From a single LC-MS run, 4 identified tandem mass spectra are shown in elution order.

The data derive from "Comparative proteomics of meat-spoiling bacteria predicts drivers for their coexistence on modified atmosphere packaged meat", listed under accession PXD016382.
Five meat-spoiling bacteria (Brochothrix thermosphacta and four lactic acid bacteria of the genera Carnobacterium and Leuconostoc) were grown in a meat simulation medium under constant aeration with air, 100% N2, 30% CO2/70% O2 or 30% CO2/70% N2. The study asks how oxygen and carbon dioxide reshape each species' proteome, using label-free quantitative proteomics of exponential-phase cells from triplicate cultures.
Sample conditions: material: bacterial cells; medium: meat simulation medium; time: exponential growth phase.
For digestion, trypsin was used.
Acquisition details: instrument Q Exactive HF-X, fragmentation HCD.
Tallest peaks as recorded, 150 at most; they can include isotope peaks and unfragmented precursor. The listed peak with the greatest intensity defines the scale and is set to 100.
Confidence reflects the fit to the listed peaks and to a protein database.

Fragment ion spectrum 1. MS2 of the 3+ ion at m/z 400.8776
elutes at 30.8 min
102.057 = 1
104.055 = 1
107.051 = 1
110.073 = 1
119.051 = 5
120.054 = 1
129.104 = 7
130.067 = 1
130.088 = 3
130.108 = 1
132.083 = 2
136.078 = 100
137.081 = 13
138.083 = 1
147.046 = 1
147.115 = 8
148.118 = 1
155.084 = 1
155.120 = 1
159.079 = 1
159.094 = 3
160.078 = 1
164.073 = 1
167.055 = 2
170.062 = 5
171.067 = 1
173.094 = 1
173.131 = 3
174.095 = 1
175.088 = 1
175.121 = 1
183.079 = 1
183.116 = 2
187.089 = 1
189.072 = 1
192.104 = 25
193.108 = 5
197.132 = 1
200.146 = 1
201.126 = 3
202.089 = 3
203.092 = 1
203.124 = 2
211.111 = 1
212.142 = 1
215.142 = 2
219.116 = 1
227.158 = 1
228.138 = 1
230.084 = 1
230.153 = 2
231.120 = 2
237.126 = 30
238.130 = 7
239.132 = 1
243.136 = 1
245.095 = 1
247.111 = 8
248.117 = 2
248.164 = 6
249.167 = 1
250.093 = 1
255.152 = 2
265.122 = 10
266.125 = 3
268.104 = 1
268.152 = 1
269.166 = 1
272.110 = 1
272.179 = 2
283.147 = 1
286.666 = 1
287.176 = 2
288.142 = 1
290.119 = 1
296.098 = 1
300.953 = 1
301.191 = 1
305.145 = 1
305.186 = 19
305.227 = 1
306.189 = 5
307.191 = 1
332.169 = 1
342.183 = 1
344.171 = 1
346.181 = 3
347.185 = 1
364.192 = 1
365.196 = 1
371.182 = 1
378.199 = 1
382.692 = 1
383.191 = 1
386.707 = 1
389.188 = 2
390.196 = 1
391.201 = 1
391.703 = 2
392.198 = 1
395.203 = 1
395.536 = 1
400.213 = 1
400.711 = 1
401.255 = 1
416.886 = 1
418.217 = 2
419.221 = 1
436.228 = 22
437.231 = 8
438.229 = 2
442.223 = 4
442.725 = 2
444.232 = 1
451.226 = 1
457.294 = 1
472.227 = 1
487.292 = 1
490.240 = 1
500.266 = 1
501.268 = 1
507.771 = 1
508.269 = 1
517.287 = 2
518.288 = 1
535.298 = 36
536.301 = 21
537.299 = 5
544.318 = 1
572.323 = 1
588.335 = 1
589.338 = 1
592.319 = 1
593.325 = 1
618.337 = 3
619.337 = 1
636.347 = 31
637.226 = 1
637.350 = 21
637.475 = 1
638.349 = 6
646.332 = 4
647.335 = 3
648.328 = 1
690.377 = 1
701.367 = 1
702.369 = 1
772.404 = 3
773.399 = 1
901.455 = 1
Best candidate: WIEAEDRPGK (highly likely, 90%)
Formula: C53H81N15O17
Calculated monoisotopic mass: 1199.5935 Da
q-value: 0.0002
Fragment assignments:
| m/z | ion |
|---|---|
| 102.057 | immonium E |
| 129.104 | y1-H2O |
| 130.088 | y1-NH3 |
| 130.108 | y1-H2O isotope |
| 147.115 | y1 |
| 148.118 | y1 isotope |
| 159.094 | immonium W |
| 272.179 | a2 |
| 286.666 | y5 2+ |
| 301.191 | y3 |
| 342.183 | y6-H2O 2+ |
| 386.707 | y7 2+ |
| 395.203 | precursor-NH3 3+ |
| 395.536 | precursor-NH3 3+ isotope |
| 442.223 | y8-H2O 2+ |
| 442.725 | y8-H2O 2+ isotope |
| 451.226 | y8 2+ |
| 457.294 | y4 |
| 490.240 | b8-H2O 2+ |
| 507.771 | y9 2+ |
| 508.269 | y9 2+ isotope |
| 572.323 | y5 |
| 701.367 | y6 |
| 702.369 | y6 isotope |
| 772.404 | y7 |
| 901.455 | y8 |
Probable second peptide in the scan: YTVMGTK (2+), giving y2 248.164, b2 265.122, y3 305.186, b3 364.192, y4 436.228, y5 535.298, y6 636.347

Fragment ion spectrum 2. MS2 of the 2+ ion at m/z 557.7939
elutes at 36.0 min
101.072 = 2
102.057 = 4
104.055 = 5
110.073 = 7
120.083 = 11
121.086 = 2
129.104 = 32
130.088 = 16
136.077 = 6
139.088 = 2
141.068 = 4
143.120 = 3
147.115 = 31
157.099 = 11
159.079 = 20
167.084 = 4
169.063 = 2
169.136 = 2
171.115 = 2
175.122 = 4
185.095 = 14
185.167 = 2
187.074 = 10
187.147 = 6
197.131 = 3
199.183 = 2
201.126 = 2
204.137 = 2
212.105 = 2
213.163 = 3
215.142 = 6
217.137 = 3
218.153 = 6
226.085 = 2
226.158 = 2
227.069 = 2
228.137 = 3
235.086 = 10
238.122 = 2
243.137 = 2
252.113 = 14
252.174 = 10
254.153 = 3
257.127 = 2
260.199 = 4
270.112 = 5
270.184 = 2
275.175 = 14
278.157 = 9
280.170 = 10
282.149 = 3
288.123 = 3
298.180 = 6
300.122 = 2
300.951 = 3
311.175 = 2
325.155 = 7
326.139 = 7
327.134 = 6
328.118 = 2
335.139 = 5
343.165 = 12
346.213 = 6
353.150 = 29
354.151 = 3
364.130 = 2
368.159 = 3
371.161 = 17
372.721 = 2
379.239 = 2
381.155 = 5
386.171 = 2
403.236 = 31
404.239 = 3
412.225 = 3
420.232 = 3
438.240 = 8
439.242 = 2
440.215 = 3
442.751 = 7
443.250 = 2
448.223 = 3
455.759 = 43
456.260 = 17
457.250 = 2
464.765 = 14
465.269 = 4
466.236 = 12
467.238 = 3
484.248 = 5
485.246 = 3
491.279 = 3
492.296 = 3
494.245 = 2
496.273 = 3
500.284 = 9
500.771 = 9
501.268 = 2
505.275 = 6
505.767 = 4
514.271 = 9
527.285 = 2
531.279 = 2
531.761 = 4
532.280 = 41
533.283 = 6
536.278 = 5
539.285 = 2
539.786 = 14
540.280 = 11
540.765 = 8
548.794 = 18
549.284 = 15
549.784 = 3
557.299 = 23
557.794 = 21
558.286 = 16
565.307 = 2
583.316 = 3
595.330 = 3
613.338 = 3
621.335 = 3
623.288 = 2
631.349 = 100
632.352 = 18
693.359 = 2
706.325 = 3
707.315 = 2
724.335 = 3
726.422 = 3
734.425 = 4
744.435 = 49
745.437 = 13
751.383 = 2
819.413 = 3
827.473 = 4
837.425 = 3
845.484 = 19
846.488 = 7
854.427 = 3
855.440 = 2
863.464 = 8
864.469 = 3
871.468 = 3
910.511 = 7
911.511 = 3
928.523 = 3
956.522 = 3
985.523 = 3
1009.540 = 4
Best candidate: NHEIETLMK (highly likely, 90%)
Formula: C47H79N13O16S
Calculated monoisotopic mass: 1113.5488 Da
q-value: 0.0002
Fragment assignments:
| m/z | ion |
|---|---|
| 102.057 | immonium E |
| 104.055 | immonium M |
| 110.073 | immonium H |
| 129.104 | y1-H2O |
| 130.088 | y1-NH3 |
| 147.115 | y1 |
| 235.086 | b2-NH3 |
| 252.113 | b2 |
| 278.157 | y2 |
| 311.175 | y5 2+ |
| 364.130 | b3-NH3 |
| 381.155 | b3 |
| 492.296 | y4 |
| 494.245 | b4 |
| 500.771 | y8 2+ |
| 501.268 | y8 2+ isotope |
| 621.335 | y5 |
| 623.288 | b5 |
| 706.325 | b6-H2O |
| 707.315 | b6-NH3 |
| 724.335 | b6 |
| 734.425 | y6 |
| 819.413 | b7-H2O |
| 837.425 | b7 |
| 863.464 | y7 |
| 864.469 | y7 isotope |

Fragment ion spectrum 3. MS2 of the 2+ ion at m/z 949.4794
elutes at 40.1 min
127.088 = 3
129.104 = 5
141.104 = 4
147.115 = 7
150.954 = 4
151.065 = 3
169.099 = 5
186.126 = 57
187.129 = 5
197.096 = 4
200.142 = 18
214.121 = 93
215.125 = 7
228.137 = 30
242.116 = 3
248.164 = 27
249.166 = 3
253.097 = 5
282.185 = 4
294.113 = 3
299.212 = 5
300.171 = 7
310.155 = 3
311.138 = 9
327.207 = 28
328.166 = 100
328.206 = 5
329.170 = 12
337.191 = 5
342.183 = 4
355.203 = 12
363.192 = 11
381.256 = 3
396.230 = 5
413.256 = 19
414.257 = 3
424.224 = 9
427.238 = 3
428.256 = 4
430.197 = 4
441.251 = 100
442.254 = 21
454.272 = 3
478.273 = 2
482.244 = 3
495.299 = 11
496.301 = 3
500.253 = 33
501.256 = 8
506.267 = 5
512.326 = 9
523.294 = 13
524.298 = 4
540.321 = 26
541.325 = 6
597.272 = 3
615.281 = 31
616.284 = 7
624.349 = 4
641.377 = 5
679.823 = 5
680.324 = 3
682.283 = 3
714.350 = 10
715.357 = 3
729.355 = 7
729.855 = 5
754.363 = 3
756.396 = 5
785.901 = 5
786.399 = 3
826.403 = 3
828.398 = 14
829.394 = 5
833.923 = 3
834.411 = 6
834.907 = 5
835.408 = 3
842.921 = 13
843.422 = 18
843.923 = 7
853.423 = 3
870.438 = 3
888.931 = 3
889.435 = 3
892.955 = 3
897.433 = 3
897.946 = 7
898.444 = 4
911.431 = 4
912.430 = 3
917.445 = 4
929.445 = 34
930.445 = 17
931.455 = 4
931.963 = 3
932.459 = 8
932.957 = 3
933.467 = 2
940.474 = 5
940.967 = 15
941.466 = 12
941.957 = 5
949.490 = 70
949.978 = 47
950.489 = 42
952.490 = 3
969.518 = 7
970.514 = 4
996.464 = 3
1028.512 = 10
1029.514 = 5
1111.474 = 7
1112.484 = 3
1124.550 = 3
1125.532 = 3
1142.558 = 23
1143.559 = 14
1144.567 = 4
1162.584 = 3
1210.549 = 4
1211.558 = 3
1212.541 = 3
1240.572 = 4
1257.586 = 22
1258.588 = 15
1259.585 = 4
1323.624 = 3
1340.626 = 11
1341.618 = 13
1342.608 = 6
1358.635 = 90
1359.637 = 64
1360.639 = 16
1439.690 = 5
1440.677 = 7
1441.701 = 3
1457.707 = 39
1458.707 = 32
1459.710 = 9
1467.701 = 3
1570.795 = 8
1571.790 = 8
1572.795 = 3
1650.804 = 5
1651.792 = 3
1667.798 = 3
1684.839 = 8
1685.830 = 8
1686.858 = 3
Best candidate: NVNLVTDNVTNVDHDTK (almost certain, 99%)
Formula: C78H128N24O31
Calculated monoisotopic mass: 1896.9177 Da
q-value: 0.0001
Fragment assignments:
| m/z | ion |
|---|---|
| 129.104 | y1-H2O |
| 147.115 | y1 |
| 186.126 | a2 |
| 187.129 | a2 isotope |
| 197.096 | b2-NH3 |
| 200.142 | int NL-CO |
| 214.121 | b2 |
| 215.125 | b2 isotope |
| 228.137 | int NL |
| 248.164 | y2 |
| 249.166 | y2 isotope |
| 253.097 | int DH |
| 300.171 | a3 |
| 310.155 | b3-H2O |
| 311.138 | b3-NH3 |
| 327.207 | int VNL |
| 328.166 | b3 |
| 329.170 | b3 isotope |
| 363.192 | y3 |
| 413.256 | a4 |
| 414.257 | a4 isotope |
| 424.224 | b4-NH3 |
| 428.256 | int NLVT |
| 430.197 | int VTDN |
| 441.251 | b4 |
| 442.254 | b4 isotope |
| 482.244 | y4-H2O |
| 500.253 | y4 |
| 501.256 | y4 isotope |
| 512.326 | a5 |
| 523.294 | b5-NH3 |
| 524.298 | b5-NH3 isotope |
| 540.321 | b5 |
| 541.325 | b5 isotope |
| 597.272 | y5-H2O |
| 615.281 | y5 |
| 616.284 | y5 isotope |
| 624.349 | b6-NH3 |
| 679.823 | y12 2+ |
| 680.324 | y12 2+ isotope |
| 714.350 | y6 |
| 715.357 | y6 isotope |
| 729.355 | y13 2+ |
| 729.855 | y13 2+ isotope |
| 756.396 | b7 |
| 785.901 | y14 2+ |
| 786.399 | y14 2+ isotope |
| 828.398 | y7 |
| 833.923 | y15-H2O 2+ |
| 834.411 | y15-NH3 2+ |
| 834.907 | y15-NH3 2+ isotope |
| 835.408 | y15-NH3 2+ 2nd isotope |
| 842.921 | y15 2+ |
| 843.422 | y15 2+ isotope |
| 843.923 | y15 2+ 2nd isotope |
| 853.423 | b8-NH3 |
| 870.438 | b8 |
| 911.431 | y8-H2O |
| 912.430 | y8-H2O isotope |
| 929.445 | y8 |
| 930.445 | y8 isotope |
| 931.455 | y8 2nd isotope |
| 940.474 | precursor-H2O 2+ |
| 940.967 | precursor-NH3 2+ |
| 941.466 | precursor-NH3 2+ isotope |
| 952.490 | b9-NH3 |
| 969.518 | b9 |
| 970.514 | b9 isotope |
| 1028.512 | y9 |
| 1029.514 | y9 isotope |
| 1124.550 | y10-H2O |
| 1125.532 | y10-NH3 |
| 1142.558 | y10 |
| 1143.559 | y10 isotope |
| 1144.567 | y10 2nd isotope |
| 1257.586 | y11 |
| 1258.588 | y11 isotope |
| 1259.585 | y11 2nd isotope |
| 1340.626 | y12-H2O |
| 1341.618 | y12-NH3 |
| 1358.635 | y12 |
| 1359.637 | y12 isotope |
| 1360.639 | y12 2nd isotope |
| 1439.690 | y13-H2O |
| 1440.677 | y13-NH3 |
| 1457.707 | y13 |
| 1458.707 | y13 isotope |
| 1459.710 | y13 2nd isotope |
| 1570.795 | y14 |
| 1571.790 | y14 isotope |
| 1572.795 | y14 2nd isotope |
| 1650.804 | b15 |
| 1667.798 | y15-NH3 |
| 1684.839 | y15 |
| 1685.830 | y15 isotope |

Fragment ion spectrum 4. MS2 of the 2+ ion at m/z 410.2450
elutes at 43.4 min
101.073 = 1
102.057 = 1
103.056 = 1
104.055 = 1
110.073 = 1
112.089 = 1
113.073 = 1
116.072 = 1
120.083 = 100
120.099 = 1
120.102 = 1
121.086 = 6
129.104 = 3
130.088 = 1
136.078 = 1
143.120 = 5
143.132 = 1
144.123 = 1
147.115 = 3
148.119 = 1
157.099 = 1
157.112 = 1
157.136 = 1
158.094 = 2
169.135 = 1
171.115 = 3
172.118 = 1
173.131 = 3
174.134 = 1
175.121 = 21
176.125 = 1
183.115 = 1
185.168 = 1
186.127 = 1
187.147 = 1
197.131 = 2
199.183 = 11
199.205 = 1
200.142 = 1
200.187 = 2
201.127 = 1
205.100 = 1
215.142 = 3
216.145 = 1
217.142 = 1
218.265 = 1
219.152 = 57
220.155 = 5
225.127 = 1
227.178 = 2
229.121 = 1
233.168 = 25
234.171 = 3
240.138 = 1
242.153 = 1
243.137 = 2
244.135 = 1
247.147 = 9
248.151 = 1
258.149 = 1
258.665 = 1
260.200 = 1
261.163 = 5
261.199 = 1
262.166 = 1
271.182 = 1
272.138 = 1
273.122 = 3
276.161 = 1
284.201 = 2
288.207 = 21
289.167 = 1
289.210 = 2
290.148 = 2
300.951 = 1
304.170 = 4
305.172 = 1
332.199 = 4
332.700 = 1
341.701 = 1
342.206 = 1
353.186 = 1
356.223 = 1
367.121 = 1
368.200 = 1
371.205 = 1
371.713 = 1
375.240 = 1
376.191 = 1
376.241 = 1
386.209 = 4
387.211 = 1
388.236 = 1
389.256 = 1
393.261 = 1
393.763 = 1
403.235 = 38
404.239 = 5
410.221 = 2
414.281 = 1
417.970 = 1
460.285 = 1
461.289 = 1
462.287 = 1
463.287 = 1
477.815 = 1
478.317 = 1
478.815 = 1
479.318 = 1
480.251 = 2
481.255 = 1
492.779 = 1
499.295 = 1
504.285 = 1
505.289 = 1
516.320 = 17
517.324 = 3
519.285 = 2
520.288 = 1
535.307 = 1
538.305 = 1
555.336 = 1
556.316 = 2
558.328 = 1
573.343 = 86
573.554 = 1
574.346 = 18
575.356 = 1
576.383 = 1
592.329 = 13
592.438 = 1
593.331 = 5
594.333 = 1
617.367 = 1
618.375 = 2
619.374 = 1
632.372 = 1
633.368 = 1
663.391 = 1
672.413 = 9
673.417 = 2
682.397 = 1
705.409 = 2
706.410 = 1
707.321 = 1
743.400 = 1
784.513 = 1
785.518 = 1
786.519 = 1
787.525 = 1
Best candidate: FVGIIDR (almost certain, 99%)
Formula: C38H62N10O10
Calculated monoisotopic mass: 818.4650 Da
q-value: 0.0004
Fragment assignments:
| m/z | ion |
|---|---|
| 112.089 | immonium R-NH3 |
| 120.083 | immonium F |
| 121.086 | immonium F isotope |
| 129.104 | int VG-CO |
| 143.120 | int GI-CO |
| 144.123 | int GI-CO isotope |
| 157.099 | int VG |
| 157.112 | y1-H2O |
| 158.094 | y1-NH3 |
| 171.115 | int GI |
| 172.118 | int GI isotope |
| 175.121 | y1 |
| 176.125 | y1 isotope |
| 199.183 | int II-CO |
| 200.187 | int II-CO isotope |
| 201.127 | int ID-CO |
| 219.152 | a2 |
| 220.155 | a2 isotope |
| 227.178 | int II |
| 229.121 | int ID |
| 247.147 | b2 |
| 248.151 | b2 isotope |
| 258.665 | y4 2+ |
| 272.138 | y2-H2O |
| 273.122 | y2-NH3 |
| 284.201 | int GII |
| 290.148 | y2 |
| 304.170 | b3 |
| 305.172 | b3 isotope |
| 342.206 | int IID |
| 386.209 | y3-NH3 |
| 387.211 | y3-NH3 isotope |
| 403.235 | y3 |
| 404.239 | y3 isotope |
| 499.295 | y4-NH3 |
| 516.320 | y4 |
| 517.324 | y4 isotope |
| 555.336 | y5-H2O |
| 556.316 | y5-NH3 |
| 573.343 | y5 |
| 574.346 | y5 isotope |
| 672.413 | y6 |
| 673.417 | y6 isotope |